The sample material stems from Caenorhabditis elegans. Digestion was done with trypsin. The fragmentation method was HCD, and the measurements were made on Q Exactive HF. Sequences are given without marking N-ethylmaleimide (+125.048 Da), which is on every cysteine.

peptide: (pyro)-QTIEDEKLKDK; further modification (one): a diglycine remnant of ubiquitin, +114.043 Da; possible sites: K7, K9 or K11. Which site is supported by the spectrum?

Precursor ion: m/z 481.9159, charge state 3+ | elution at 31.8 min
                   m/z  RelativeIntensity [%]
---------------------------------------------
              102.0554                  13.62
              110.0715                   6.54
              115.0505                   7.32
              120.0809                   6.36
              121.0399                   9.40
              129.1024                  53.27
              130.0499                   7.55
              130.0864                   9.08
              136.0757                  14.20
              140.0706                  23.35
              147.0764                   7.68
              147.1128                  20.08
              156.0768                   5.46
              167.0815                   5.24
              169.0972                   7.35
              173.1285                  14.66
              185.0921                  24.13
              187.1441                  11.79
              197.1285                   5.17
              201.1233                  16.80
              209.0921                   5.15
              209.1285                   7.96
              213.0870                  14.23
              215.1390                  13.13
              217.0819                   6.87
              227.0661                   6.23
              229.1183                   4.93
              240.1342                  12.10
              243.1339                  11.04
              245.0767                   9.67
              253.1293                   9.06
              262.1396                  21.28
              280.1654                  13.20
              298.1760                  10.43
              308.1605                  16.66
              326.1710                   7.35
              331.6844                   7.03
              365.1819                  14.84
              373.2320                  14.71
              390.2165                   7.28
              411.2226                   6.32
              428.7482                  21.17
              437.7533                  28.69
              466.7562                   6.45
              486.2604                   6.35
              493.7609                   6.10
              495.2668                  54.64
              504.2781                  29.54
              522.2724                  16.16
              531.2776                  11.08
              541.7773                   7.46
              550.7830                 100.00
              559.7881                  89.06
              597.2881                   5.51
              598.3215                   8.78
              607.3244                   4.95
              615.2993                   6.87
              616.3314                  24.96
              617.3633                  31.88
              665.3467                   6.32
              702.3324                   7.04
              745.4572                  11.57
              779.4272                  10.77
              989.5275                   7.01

Ion evidence (y3 at 504.2781 and y4 at 617.3633) fits K9, not K7. Putting the modification on K9 matches y1 at 147.1128 and y2 at 262.1396; putting it on K11 does not. So it is K9: (pyro)-QTIEDEKLK(gg)DK.

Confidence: 0.99
Marked peaks:
- 147.1128: y1
- 262.1396: y2
- 504.2781: y3
- 617.3633: y4
- 745.4572: y5
- 373.2320: y5^2
- 437.7533: y6^2
- 989.5275: y7
- 495.2668: y7^2
- 559.7881: y8^2
- 616.3314: y9^2
- 411.2226: y9^3
- 213.0870: b2
- 326.1710: b3
- 129.1024: y1-18
- 130.0864: y1-17
- 428.7482: y6-18^2
- 550.7830: y8-18^2
- 607.3244: y9-18^2
- 308.1605: b3-18
- 185.0921: a2
- 298.1760: a3
- 187.1441: int. TI-28
- 197.1285: int. TI-18
- 215.1390: int. TI
- 217.0819: int. ED-28
- 227.0661: int. ED-18
- 243.1339: int. IE
- 245.0767: int. ED
- 102.0554: imm(E)